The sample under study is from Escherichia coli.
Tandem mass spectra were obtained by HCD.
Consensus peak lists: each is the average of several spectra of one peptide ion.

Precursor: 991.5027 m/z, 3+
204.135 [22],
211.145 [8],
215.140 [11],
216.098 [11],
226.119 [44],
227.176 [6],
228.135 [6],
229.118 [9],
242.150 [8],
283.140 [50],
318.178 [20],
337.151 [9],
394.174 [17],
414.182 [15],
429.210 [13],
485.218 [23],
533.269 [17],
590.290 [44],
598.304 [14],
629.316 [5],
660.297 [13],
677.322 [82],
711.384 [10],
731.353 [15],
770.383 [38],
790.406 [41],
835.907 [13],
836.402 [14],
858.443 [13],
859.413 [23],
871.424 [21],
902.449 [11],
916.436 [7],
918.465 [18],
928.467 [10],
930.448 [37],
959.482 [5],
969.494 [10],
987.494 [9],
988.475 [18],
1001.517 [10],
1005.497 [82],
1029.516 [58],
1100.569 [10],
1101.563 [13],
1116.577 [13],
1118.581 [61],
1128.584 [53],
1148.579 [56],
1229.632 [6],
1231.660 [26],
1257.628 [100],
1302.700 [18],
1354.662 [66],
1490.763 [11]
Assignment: LADFFHQAVVEPQGMAILSQISGSQNGK
Confidence: 99%
Also possible: nothing close
Modified residues: none | Theoretical neutral mass: 2971.4862 Da | Bond coverage: 19 of 27 | Residues whose order the peaks leave open: L1-H6, P12-Q13, S24-Q25, G27-K28
Marked peaks:
204.135 → y2
216.098 → SQ internal
226.119 → PQ internal
227.176 → IL internal
229.118 → VE internal
242.150 → QI internal
283.140 → PQG internal
318.178 → y3
414.182 → PQGM internal
429.210 → b4-H2O
485.218 → PQGMA internal
533.269 → y5
590.290 → y6
598.304 → PQGMAI internal
629.316 → b11^2
660.297 → y7-NH3
677.322 → y7
731.353 → b6
770.383 → b14^2
790.406 → y8
835.907 → b15^2
836.402 → b15^2 13C
858.443 → y17^2
859.413 → b7
871.424 → b16^2
902.449 → a8
918.465 → y9
930.448 → b8
987.494 → y10-H2O
988.475 → y10-NH3
1001.517 → a9
1005.497 → y10
1029.516 → b9
1100.569 → y11-H2O
1101.563 → y11-NH3
1118.581 → y11
1128.584 → b10
1229.632 → a11
1231.660 → y12
1257.628 → b11
1302.700 → y13
1490.763 → y15